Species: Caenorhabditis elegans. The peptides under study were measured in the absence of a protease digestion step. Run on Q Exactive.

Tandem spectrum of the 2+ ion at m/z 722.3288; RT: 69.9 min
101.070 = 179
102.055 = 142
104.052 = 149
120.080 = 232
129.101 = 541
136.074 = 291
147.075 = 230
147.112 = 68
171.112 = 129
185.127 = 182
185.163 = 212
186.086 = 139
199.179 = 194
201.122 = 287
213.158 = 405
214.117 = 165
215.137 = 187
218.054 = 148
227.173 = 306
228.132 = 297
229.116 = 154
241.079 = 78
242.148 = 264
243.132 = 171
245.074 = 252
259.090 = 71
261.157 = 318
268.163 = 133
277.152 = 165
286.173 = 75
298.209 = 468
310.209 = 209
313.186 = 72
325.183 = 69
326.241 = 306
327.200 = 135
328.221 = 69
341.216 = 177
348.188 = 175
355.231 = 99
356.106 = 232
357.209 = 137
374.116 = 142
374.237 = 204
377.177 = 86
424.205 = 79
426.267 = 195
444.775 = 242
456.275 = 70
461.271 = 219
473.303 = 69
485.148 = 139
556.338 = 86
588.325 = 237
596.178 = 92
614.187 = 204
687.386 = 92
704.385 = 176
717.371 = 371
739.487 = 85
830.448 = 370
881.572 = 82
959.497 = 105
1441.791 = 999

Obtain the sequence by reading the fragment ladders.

The neutral mass calculated from the precursor m/z 722.3288 and charge 2+ is 1442.643 Da.

For the y series, read from the C-terminus and start from water plus a proton (19.018):
y1 147.112: +128.094 = K
y2 261.157: +114.045 = N
y3 374.237: +113.080 = L/I
y4 473.303: +99.066 = V
y5 588.325: +115.022 = D
y6 717.371: +129.046 = E
y7 830.448: +113.077 = L/I
y8 959.497: +129.049 = E
Remaining mass between the last y ion and MH+: 484.15 = a stretch of undetermined residues

b ladder, starting at 1.007 for a proton, read from the N-terminus:
b2 241.079: +240.072 = possibly C + H (order not shown)
b3 356.106: +115.027 = D
b4 485.148: +129.042 = E
b5 614.187: +129.039 = E

From these steps alone: [gap 240.072]DEELEDVLNK. Leu and Ile weigh the same, so both are written L.

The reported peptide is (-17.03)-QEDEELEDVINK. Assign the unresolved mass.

The gap of 240.072 is (-17.03)-QE, calculated 240.075.
Whole peptide: calculated 1442.641 Da, measured 1442.643.

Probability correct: 0.99
Annotation:
y1	147.11
y2	261.16
y3	374.24
y4	473.30
y5	588.33
y6	717.37
y7	830.45
y8	959.50
b2	241.08
b3	356.11
b4	485.15
b5	614.19
y1-H2O	129.10
y3-NH3	357.21
y4-NH3	456.28
b5-H2O	596.18
int(VIN)	327.20
int(EDE)	374.12
immonium Q	101.07
immonium E	102.06